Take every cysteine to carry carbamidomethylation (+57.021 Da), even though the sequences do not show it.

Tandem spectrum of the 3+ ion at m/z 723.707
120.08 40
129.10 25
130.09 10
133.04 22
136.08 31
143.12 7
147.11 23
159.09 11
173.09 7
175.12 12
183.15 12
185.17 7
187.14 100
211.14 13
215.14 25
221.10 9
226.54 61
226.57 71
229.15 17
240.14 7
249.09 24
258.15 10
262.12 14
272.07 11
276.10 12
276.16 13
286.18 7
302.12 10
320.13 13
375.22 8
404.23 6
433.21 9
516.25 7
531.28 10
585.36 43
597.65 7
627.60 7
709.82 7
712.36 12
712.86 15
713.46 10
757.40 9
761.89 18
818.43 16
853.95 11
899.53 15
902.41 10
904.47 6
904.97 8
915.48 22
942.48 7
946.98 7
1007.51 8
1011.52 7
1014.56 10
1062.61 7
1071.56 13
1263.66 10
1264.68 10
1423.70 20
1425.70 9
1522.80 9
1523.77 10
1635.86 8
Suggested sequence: TLM[Oxidation]TAIVCSNYWKPIVEK (very high, 99%)
Modifications: oxidation on M3; Calculated monoisotopic mass: 2168.1010 Da; Explained intensity: 58%; Backbone bonds with an ion: 14 of 17; Precursor neutral mass: 2168.099 Da
Peak identities:
y1-H2O: 129.10
y1-NH3: 130.09
imm(C(cam)): 133.04
imm(Y): 136.08
y1: 147.11
imm(W): 159.09
int(TA): 173.09
int(PI-CO): 183.15
a2: 187.14
int(PI): 211.14
b2: 215.14
int(M[Oxidation]T-CO): 221.10
int(M[Oxidation]T): 249.09
y2-H2O: 258.15
y2: 276.16
int(M[Oxidation]TA-H2O): 302.12
int(M[Oxidation]TA): 320.13
y3: 375.22
int(LM[Oxidation]TA): 433.21
b5-H2O: 516.25
y5: 585.36
y11++: 712.36
y11++ isotope: 712.86
y6: 713.46
y12++: 761.89
y13++: 818.43
y14++: 853.95
y7: 899.53
y15++: 904.47
y15++ isotope: 904.97
y8: 1062.61
y10: 1263.66
y11: 1423.70
y12: 1522.80
y13: 1635.86

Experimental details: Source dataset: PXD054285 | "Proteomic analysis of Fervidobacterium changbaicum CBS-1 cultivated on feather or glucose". This sample is of Fervidobacterium changbaicum origin. Sample conditions: strain: CBS-1; genome: CP026721. Digest: trypsin. Data acquired on Orbitrap Exploris 480.